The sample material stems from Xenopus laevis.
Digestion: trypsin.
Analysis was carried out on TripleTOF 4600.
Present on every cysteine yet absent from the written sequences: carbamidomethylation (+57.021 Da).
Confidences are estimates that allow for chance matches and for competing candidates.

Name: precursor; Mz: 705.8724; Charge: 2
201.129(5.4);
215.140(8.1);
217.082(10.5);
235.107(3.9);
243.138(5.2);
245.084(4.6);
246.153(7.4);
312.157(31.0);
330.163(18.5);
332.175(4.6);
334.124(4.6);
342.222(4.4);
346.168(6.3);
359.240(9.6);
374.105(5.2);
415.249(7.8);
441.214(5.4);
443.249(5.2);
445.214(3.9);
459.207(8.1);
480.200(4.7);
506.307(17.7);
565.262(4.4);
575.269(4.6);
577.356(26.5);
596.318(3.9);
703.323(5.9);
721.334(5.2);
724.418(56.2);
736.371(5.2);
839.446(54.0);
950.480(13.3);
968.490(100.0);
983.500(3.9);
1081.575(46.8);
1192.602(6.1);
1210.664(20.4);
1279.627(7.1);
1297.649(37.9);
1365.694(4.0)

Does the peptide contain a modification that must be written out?
Nope.

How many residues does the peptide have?
Residue count: 12.

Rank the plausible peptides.
  ISEIEDFAFLAR | 99%

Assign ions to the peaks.
217.082 → int SE
246.153 → y2
312.157 → b3-18
330.163 → b3
342.222 → y3-17
359.240 → y3
443.249 → b4
506.307 → y4
577.356 → y5
724.418 → y6
839.446 → y7
950.480 → y8-18
968.490 → y8
1081.575 → y9
1192.602 → y10-18
1279.627 → y11-18
1297.649 → y11

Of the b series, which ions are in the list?
b3 and b4.

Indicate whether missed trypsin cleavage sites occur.
Zero.

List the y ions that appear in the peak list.
y2, y3, y4, y5, y6, y7, y8, y9 and y11.

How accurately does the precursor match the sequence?
The calculated m/z is 705.8668, so the error is +7.9 ppm.